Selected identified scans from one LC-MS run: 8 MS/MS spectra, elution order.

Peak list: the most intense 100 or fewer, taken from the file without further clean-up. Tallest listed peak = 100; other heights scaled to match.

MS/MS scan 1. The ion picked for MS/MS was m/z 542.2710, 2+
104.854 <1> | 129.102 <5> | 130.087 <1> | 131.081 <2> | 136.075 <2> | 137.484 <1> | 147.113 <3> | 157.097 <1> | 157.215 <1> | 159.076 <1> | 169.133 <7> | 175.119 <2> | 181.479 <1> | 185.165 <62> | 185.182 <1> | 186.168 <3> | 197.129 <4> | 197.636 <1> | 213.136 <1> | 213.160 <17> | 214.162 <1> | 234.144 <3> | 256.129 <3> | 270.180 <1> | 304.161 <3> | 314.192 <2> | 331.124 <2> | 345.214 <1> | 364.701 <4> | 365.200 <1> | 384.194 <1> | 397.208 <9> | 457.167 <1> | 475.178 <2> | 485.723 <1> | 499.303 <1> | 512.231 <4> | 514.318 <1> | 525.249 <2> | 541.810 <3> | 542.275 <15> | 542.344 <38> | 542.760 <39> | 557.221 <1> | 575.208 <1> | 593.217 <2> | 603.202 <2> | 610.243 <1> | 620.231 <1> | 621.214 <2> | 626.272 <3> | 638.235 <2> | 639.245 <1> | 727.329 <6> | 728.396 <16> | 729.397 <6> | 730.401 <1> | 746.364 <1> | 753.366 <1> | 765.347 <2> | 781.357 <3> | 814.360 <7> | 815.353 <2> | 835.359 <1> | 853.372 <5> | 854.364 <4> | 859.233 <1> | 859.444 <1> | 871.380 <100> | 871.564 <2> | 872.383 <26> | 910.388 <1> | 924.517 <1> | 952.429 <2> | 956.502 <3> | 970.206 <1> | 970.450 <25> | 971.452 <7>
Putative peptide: IVGSTNDYSK (99%)
Chemical formula: C46H74N12O18; Theoretical neutral mass: 1082.5244 Da; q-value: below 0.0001; From protein: Malate dehydrogenase (mdh, F0RGC3); Location: 58-67; Organism: Cellulophaga lytica; Observed mass: 1082.527 Da; Order not fixed by the main ion series: none
Peak identities: y1-H2O at 129.102, y1-NH3 at 130.087, immonium Y at 136.075, y1 at 147.113, int. VG at 157.097, a2 at 185.165, a2 isotope at 186.168, b2 at 213.160, b2 isotope at 214.162, y2 at 234.144, b3 at 270.180, int. TND at 331.124, y3 at 397.208, y9++ at 485.723, y4 at 512.231, y5 at 626.272, y6 at 727.329, y7 at 814.360, y8-H2O at 853.372, y8-NH3 at 854.364, y8 at 871.380, y8 isotope at 872.383, y9-H2O at 952.429, y9 at 970.450, y9 isotope at 971.452

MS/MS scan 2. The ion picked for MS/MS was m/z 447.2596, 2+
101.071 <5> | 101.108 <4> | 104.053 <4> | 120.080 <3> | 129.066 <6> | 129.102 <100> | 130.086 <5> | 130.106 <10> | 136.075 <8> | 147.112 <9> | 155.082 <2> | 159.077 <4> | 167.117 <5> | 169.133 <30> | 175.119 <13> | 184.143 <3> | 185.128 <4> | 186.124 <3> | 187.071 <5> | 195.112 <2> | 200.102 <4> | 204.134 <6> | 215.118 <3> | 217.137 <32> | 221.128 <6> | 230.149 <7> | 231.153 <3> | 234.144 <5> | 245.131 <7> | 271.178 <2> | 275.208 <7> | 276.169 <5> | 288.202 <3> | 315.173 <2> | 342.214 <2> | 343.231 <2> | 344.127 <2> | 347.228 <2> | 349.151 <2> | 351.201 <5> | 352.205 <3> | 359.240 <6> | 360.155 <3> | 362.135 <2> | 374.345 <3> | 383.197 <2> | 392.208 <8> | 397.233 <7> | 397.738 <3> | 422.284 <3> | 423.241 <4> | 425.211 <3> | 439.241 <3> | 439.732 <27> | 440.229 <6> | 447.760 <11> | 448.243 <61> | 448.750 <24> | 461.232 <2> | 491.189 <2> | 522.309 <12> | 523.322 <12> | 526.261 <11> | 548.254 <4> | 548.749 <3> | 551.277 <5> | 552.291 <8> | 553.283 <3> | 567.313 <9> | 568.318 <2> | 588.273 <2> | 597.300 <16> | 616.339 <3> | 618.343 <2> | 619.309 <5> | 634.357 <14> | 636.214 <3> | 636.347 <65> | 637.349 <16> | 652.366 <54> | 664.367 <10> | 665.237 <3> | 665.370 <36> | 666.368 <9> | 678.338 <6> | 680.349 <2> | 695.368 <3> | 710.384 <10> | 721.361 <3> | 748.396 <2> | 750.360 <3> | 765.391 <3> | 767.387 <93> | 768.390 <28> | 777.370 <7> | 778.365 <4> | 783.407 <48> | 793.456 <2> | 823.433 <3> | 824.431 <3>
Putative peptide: TKIEAFGK (90%)
Chemical formula: C41H68N10O12; Theoretical neutral mass: 892.5018 Da; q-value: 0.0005; From protein: Outer membrane chaperone Skp (OmpH) (Celly_1331, F0RHB7); Location: 45-52; Organism: Cellulophaga lytica; Observed mass: 892.505 Da; Order not fixed by the main ion series: T1-K2, E4-A5
Peak identities: immonium K at 101.108, immonium F at 120.080, y1-H2O at 129.102, y1-NH3 at 130.086, y1-H2O isotope at 130.106, y1 at 147.112, y2-H2O at 186.124, y2 at 204.134, b2 at 230.149, b3 at 343.231, y3 at 351.201, y5 at 551.277, y6 at 664.367

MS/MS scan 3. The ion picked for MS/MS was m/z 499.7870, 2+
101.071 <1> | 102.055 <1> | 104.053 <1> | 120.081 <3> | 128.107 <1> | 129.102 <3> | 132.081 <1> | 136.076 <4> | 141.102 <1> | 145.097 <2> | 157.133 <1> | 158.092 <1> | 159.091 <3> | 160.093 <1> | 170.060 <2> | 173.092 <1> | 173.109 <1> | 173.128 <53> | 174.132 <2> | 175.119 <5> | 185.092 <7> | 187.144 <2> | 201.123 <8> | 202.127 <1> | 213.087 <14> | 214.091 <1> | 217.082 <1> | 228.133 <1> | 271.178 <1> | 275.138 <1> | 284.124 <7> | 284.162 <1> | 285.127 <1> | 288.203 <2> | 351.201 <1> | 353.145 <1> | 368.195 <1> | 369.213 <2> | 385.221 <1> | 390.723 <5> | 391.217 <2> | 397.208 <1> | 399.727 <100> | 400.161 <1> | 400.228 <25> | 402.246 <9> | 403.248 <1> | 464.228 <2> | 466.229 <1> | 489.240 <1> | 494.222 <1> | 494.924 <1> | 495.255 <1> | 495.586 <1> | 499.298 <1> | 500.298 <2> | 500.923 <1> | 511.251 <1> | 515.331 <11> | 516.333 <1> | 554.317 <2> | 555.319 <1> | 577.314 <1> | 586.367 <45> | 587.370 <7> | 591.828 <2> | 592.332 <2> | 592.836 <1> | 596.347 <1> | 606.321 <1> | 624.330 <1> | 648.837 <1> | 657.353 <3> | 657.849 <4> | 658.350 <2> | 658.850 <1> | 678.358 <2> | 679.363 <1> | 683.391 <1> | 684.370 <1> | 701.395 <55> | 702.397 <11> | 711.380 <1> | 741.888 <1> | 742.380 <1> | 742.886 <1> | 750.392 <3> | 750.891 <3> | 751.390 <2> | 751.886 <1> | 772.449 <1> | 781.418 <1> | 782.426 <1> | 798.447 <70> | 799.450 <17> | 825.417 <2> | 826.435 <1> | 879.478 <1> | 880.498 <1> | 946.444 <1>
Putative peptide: SIPDALNLR (99%)
Chemical formula: C43H75N13O14; Theoretical neutral mass: 997.5556 Da; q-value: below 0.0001; From protein: NADH:ubiquinone reductase (non-electrogenic) (Celly_2838, F0RBK5); Location: 126-134; Organism: Cellulophaga lytica; Observed mass: 997.559 Da; Order not fixed by the main ion series: S1-I2
Peak identities: y1-NH3 at 158.092, a2 at 173.128, a2 isotope at 174.132, y1 at 175.119, int. PD-CO at 185.092, b2 at 201.123, b2 isotope at 202.127, int. PD at 213.087, int. PD isotope at 214.091, int. LN at 228.133, y2-NH3 at 271.178, int. PDA at 284.124, int. PDA isotope at 285.127, y2 at 288.203, y6++ at 351.201, y3-NH3 at 385.221, y7-H2O++ at 390.723, y7-NH3++ at 391.217, int. IPDA at 397.208, y7++ at 399.727, y7++ isotope at 400.228, y3 at 402.246, y3 isotope at 403.248, b5-H2O at 466.229, int. PDALN at 511.251, y4 at 515.331, y4 isotope at 516.333, y5 at 586.367, y5 isotope at 587.370, y6-NH3 at 684.370, y6 at 701.395, y6 isotope at 702.397, y7-NH3 at 781.418, y7-NH3 isotope at 782.426, y7 at 798.447, y7 isotope at 799.450

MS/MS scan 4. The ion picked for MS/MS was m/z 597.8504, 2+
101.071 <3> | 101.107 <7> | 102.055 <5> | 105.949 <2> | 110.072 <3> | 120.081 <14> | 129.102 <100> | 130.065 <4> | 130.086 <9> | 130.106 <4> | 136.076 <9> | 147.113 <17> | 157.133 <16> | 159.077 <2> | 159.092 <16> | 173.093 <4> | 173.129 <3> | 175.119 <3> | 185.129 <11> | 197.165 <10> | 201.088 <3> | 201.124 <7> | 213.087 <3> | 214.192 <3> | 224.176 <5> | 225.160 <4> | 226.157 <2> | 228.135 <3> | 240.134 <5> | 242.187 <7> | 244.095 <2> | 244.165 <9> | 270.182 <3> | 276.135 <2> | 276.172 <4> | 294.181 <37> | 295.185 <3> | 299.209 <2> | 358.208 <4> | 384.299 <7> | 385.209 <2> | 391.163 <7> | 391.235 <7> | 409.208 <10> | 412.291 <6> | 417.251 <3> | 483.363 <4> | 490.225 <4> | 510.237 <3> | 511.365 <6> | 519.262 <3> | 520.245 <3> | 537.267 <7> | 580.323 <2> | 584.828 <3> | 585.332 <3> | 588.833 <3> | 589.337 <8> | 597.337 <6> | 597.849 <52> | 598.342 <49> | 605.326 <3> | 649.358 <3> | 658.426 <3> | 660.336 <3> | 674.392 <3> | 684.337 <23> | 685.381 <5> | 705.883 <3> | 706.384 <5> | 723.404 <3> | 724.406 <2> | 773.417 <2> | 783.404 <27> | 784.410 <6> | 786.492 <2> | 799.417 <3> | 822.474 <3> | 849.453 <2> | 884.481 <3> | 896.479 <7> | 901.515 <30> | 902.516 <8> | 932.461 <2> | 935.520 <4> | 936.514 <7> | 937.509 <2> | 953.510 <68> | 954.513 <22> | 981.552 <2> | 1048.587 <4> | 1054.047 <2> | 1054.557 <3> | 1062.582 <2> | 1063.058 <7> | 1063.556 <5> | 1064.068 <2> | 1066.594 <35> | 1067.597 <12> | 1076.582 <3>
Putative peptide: KLGIVFQDFK (99%)
Chemical formula: C58H91N13O14; Theoretical neutral mass: 1193.6808 Da; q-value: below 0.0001; From protein: Cell division ATP-binding protein FtsE (Celly_2285, F0RGB4); Location: 83-92; Organism: Cellulophaga lytica; Observed mass: 1193.686 Da; Order not fixed by the main ion series: none
Peak identities: immonium Q at 101.071, a1 at 101.107, immonium F at 120.081, y1-H2O at 129.102, y1-NH3 at 130.086, y1-H2O isotope at 130.106, y1 at 147.113, a2 at 214.192, b2-H2O at 224.176, b2-NH3 at 225.160, b2 at 242.187, int. QD at 244.095, int. GIV at 270.182, int. FQ at 276.135, y2-H2O at 276.172, y2 at 294.181, y2 isotope at 295.185, b3 at 299.209, a4 at 384.299, int. FQD at 391.163, y3 at 409.208, b4 at 412.291, int. GIVF at 417.251, a5 at 483.363, b5 at 511.365, y4-H2O at 519.262, y4-NH3 at 520.245, y4 at 537.267, precursor-NH3++ at 589.337, precursor++ at 597.849, b6 at 658.426, y5 at 684.337, y6 at 783.404, y6 isotope at 784.410, b7 at 786.492, b8-NH3 at 884.481, b8 at 901.515, b8 isotope at 902.516, y8 at 953.510, y8 isotope at 954.513, b9 at 1048.587, y9 at 1066.594, y9 isotope at 1067.597

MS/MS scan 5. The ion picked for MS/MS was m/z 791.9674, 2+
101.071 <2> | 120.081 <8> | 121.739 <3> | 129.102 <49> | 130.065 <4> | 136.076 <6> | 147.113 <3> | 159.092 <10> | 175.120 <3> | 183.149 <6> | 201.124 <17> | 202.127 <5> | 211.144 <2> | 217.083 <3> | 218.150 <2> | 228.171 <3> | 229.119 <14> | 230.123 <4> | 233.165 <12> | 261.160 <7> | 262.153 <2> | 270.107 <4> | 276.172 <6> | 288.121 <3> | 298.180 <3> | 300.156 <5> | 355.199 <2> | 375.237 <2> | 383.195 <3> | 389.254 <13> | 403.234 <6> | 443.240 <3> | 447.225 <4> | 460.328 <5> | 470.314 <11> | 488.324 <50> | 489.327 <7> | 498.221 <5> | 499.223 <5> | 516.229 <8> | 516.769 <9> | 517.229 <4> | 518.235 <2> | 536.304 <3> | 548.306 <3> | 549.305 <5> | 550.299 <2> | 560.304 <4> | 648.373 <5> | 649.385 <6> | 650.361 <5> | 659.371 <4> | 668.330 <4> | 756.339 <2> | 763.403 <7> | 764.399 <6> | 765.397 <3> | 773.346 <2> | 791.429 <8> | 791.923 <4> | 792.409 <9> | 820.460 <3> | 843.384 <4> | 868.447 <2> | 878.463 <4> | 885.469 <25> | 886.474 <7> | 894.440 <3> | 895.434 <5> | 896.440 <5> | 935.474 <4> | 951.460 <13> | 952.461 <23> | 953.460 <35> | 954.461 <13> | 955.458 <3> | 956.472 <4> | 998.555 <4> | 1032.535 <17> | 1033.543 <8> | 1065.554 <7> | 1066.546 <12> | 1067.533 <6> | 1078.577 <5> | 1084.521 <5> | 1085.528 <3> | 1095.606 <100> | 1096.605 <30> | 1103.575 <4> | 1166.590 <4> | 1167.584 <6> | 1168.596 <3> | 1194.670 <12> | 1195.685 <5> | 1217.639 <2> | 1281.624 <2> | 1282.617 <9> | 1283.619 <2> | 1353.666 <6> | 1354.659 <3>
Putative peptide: LFKVPLPEVLNDAK (99%)
Chemical formula: C75H123N17O20; Theoretical neutral mass: 1581.9130 Da; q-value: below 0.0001; From protein: Mandelate racemase (Celly_0412, F0RIC1); Location: 12-25; Organism: Cellulophaga lytica; Observed mass: 1581.920 Da; Order not fixed by the main ion series: L1-F2, P7-E8, N11-D12
Peak identities: immonium F at 120.081, y1-H2O at 129.102, y1 at 147.113, int. PL-CO at 183.149, y2-NH3 at 201.124, y2-NH3 isotope at 202.127, int. PL at 211.144, y2 at 218.150, int. KV at 228.171, a2 at 233.165, b2 at 261.160, int. FK at 276.172, int. FKV at 375.237, b3 at 389.254, y8++ at 443.240, y4 at 447.225, a4 at 460.328, b4-H2O at 470.314, b4 at 488.324, b4 isotope at 489.327, y10++ at 548.306, y5 at 560.304, y6 at 659.371, int. PEVLND at 668.330, y8-NH3 at 868.447, y8 at 885.469, y8 isotope at 886.474, y9 at 998.555, y10-NH3 at 1078.577, y10 at 1095.606, y10 isotope at 1096.605, y11 at 1194.670
Probable co-eluting peptide: DIADTIGMDVSTVSR, charge 2, m/z 790.39; its peaks: y1 at 175.120, b2 at 229.119, y2 at 262.153, b3 at 300.156, b5 at 516.229, y6 at 648.373, y8 at 894.440, y9 at 951.460

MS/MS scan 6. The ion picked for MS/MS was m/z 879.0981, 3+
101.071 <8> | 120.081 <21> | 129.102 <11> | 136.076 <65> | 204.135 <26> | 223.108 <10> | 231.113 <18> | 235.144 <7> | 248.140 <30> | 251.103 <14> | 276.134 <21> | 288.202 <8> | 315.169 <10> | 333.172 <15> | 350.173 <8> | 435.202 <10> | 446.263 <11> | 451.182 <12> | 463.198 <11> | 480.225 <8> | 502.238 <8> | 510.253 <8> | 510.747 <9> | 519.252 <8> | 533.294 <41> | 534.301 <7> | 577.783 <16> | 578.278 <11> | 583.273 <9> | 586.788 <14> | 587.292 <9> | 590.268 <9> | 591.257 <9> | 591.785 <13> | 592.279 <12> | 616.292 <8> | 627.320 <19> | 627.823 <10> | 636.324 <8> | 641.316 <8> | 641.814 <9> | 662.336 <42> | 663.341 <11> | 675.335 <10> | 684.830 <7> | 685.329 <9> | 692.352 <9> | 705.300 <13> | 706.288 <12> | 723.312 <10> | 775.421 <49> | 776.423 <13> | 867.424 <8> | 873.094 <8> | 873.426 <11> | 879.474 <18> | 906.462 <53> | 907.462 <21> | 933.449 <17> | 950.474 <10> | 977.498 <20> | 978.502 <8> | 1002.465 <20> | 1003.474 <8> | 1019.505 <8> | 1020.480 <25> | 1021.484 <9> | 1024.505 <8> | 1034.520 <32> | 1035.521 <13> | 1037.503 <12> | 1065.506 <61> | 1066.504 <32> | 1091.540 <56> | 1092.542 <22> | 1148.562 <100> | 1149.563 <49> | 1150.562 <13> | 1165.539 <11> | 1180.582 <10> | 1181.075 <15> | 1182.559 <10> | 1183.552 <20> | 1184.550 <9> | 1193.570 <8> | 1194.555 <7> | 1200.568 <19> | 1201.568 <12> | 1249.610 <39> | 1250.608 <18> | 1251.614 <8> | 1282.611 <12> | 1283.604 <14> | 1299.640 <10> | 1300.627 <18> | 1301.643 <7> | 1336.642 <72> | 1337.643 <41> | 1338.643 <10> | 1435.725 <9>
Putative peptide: QFGFQDKVSYVSTGGGAMLESLEGK (99%)
Chemical formula: C116H179N29O39S; Theoretical neutral mass: 2634.2636 Da; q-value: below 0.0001; From protein: Phosphoglycerate kinase (pgk, F0RHC6); Location: 362-386; Organism: Cellulophaga lytica; Observed mass: 2634.272 Da; Order not fixed by the main ion series: Q1-F2, G3-F4, Q5-D6, K7-V8, L22-E23, G24-K25
Peak identities: a1 at 101.071, immonium F at 120.081, y1-H2O at 129.102, immonium Y at 136.076, y2 at 204.135, int. SY-CO at 223.108, a2 at 248.140, int. SY at 251.103, b2 at 276.134, y3-H2O at 315.169, int. VSY at 350.173, y4 at 446.263, b4-NH3 at 463.198, b4 at 480.225, b9-H2O++ at 510.253, b9-NH3++ at 510.747, b9++ at 519.252, y5 at 533.294, y5 isotope at 534.301, b5-H2O at 590.268, b5-NH3 at 591.257, b10-H2O++ at 591.785, b10-NH3++ at 592.279, b11-H2O++ at 641.316, b11-NH3++ at 641.814, y6 at 662.336, y6 isotope at 663.341, b12-H2O++ at 684.830, b12-NH3++ at 685.329, b6-H2O at 705.300, b6-NH3 at 706.288, b6 at 723.312, y7 at 775.421, y7 isotope at 776.423, precursor-H2O+++ at 873.094, precursor-H2O+++ isotope at 873.426, y8 at 906.462, y8 isotope at 907.462, b8-NH3 at 933.449, b8 at 950.474, y9 at 977.498, y9 isotope at 978.502, b9-H2O at 1019.505, b9-NH3 at 1020.480, b9-NH3 isotope at 1021.484, y10 at 1034.520, y10 isotope at 1035.521, b9 at 1037.503, y11 at 1091.540, y11 isotope at 1092.542, y12 at 1148.562, y12 isotope at 1149.563, y12 2nd isotope at 1150.562, y23++ at 1180.582, y23++ isotope at 1181.075, b10-H2O at 1182.559, b10-NH3 at 1183.552, b10-NH3 isotope at 1184.550, b10 at 1200.568, b10 isotope at 1201.568, y13 at 1249.610, y13 isotope at 1250.608, y13 2nd isotope at 1251.614, b11-NH3 at 1282.611, b11-NH3 isotope at 1283.604, b11 at 1299.640, y14 at 1336.642, y14 isotope at 1337.643, y14 2nd isotope at 1338.643

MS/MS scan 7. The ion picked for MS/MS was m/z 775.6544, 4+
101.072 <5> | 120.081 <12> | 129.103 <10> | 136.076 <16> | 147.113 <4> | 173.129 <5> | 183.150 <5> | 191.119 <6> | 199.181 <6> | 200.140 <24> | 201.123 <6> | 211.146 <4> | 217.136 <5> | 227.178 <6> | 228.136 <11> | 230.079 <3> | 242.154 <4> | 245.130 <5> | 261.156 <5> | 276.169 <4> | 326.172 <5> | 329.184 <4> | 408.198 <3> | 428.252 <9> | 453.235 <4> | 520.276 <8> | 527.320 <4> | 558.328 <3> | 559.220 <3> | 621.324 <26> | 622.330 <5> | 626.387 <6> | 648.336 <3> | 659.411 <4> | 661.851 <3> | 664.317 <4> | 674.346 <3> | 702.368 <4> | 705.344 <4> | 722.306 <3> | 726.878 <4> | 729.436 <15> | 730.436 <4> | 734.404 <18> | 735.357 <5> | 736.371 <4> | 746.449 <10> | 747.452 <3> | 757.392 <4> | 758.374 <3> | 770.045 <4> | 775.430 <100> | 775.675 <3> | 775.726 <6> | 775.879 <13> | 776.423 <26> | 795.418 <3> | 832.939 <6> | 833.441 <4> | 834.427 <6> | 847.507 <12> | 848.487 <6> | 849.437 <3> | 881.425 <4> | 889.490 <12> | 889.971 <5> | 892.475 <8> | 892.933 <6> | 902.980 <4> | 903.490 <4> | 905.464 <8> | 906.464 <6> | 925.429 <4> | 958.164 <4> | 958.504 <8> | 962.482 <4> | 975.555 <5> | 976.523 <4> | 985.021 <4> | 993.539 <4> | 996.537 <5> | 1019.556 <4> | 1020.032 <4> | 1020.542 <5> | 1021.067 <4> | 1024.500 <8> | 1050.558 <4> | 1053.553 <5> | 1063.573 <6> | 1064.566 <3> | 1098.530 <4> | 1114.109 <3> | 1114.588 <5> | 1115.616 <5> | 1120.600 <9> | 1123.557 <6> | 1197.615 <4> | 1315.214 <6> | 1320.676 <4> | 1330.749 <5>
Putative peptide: NLPFYAGQAVAYGMEKEAALQLITSNTAK (90%)
Chemical formula: C139H219N35O43S; Theoretical neutral mass: 3098.5747 Da; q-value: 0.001; From protein: Amidohydrolase 3 (Celly_0273, F0RH70); Location: 338-366; Organism: Cellulophaga lytica; Observed mass: 3098.588 Da; Order not fixed by the main ion series: N1-L2, P3-A6, G7-A9, A11-Y12, G13-L20, S25-A28
Peak identities: immonium Q at 101.072, immonium F at 120.081, y1-H2O at 129.103, immonium Y at 136.076, y1 at 147.113, a2 at 200.140, y2-NH3 at 201.123, b2 at 228.136, int. AVA at 242.154, int. KEA at 329.184, y5 at 520.276, y6 at 621.324, y6 isotope at 622.330, int. PFYAGQ at 664.317, y7 at 734.404, y8 at 847.507, y17++ at 902.980, y17++ isotope at 903.490, y27+++ at 958.164, y27+++ isotope at 958.504, b9 at 962.482, y9 at 975.555, y19++ at 1020.032, y19++ isotope at 1020.542, b11-H2O at 1114.588, y23++ at 1197.615

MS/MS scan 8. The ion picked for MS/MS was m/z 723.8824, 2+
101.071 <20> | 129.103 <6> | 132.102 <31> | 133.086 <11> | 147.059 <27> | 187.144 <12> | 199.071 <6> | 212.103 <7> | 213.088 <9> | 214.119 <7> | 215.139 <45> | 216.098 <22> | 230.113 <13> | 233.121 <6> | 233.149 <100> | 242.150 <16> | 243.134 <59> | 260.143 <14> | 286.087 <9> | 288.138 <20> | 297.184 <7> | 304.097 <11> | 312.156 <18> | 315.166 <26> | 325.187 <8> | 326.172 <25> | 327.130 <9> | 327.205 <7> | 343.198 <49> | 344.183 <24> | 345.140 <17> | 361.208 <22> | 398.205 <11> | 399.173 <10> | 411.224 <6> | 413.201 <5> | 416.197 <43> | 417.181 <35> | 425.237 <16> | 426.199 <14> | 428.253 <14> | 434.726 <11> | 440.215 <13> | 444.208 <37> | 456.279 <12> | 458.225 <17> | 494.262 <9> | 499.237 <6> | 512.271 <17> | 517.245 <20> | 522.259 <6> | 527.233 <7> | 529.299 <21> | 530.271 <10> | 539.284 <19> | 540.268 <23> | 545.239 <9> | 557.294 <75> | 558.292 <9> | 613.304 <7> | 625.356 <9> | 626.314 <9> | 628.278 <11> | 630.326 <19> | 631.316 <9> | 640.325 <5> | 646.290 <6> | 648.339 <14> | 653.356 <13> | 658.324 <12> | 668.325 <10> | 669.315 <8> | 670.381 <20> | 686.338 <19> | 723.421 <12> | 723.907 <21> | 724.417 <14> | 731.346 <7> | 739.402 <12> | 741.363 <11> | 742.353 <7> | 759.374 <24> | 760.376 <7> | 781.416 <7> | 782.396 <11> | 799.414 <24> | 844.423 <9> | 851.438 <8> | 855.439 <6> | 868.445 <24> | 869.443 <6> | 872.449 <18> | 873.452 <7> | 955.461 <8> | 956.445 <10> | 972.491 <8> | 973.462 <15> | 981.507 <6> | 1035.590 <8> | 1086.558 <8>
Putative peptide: IETNVLEC[+71.0371]LQTL (90%)
From protein: Phosphoribosylaminoimidazole-succinocarboxamide synthase (purC, F0REJ8); Location: 305-316; Organism: Cellulophaga lytica; Observed mass: 1445.750 Da
Peak identities: immonium Q at 101.071, y1 at 132.102, int. QT-H2O at 212.103, int. NV at 214.119, a2 at 215.139, int. TN at 216.098, int. QT at 230.113, y2 at 233.149, int. LQ at 242.150, b2 at 243.134, int. C[+71.0371]L-CO at 260.143, int. EC[+71.0371]-H2O at 286.087, int. C[+71.0371]L at 288.138, int. EC[+71.0371] at 304.097, int. TNV at 315.166, b3-H2O at 326.172, int. ETN-H2O at 327.130, int. NVL at 327.205, y3-H2O at 343.198, b3 at 344.183, int. ETN at 345.140, y3 at 361.208, int. LEC[+71.0371]-H2O at 399.173, int. C[+71.0371]LQ at 416.197, int. LEC[+71.0371] at 417.181, int. TNVL at 428.253, b4-H2O at 440.215, int. ETNV at 444.208, y4-H2O at 456.279, b4 at 458.225, int. C[+71.0371]LQT at 517.245, a5 at 529.299, b5-H2O at 539.284, b5-NH3 at 540.268, int. EC[+71.0371]LQ at 545.239, b5 at 557.294, b5 isotope at 558.292, y5-H2O at 630.326, y5-NH3 at 631.316, y5 at 648.339, b6-NH3 at 653.356, b6 at 670.381, y6-H2O at 759.374, y6-H2O isotope at 760.376, b7-H2O at 781.416, b7-NH3 at 782.396, b7 at 799.414, y7-H2O at 872.449, y7-H2O isotope at 873.452, b8-H2O at 955.461, b8-NH3 at 956.445, b8 at 973.462, b9 at 1086.558

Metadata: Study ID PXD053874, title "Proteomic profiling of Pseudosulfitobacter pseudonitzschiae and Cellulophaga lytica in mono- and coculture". The study's record names Cellulophaga lytica and Pseudosulfitobacter pseudonitzschiae. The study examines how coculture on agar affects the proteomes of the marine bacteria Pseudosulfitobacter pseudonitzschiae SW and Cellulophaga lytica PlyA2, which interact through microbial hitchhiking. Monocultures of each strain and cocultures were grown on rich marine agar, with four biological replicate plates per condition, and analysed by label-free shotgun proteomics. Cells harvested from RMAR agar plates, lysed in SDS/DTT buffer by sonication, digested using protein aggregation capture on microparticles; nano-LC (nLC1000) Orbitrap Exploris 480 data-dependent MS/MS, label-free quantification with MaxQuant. Experimental condition: material: cells from agar colonies; medium: RMAR agar (1.2% agar). Digest: trypsin. Instrument used: Orbitrap Exploris 480. Fragmentation used: HCD.